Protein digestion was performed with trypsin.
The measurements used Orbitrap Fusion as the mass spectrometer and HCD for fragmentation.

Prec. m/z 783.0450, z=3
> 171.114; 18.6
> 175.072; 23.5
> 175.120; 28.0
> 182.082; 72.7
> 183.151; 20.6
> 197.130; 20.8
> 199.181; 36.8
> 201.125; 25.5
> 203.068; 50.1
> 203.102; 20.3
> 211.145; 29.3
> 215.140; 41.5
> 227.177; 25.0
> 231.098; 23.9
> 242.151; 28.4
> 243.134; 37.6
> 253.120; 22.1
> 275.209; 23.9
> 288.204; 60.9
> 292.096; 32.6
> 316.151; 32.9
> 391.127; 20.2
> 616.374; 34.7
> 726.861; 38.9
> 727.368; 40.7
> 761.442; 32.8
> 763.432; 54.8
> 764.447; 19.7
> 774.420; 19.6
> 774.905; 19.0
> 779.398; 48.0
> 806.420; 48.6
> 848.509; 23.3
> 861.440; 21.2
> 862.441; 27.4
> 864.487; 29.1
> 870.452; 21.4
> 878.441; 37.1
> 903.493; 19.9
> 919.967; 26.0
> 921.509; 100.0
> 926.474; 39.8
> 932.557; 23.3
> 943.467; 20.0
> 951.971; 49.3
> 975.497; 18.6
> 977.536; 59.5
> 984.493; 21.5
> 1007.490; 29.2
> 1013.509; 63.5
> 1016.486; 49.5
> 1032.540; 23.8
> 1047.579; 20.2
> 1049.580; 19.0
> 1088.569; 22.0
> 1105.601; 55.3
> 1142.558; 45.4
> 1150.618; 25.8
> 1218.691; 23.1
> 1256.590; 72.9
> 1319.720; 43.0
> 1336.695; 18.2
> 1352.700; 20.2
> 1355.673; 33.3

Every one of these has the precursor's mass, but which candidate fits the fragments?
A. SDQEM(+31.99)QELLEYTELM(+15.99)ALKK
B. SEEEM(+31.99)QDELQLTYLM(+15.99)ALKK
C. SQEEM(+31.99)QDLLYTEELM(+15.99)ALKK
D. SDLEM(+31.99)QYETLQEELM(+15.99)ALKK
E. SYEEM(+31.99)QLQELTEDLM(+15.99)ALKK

D fits best.

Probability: 90%
Explained peaks:
- y(2)+, 275.209
- y(8)+, 977.536
- y(9)+, 1105.601
- y(10)+, 1218.691
- y(11)+, 1319.720
- y(13)++, 806.420
- y(14)++, 870.452
- y(15)++, 951.971
- y(16)++, 1016.486
- b(2)+, 203.068
- b(3)+, 316.151
- y(9)-NH3+, 1088.569
- y(13)-CH4SO++, 774.420
- y(14)-H2O++, 861.440
- y(15)-CH4SO++, 919.967
- y(15)-NH3++, 943.467
- y(16)-CH4SO++, 984.493
- y(16)-H2O++, 1007.490
- a(2)+, 175.072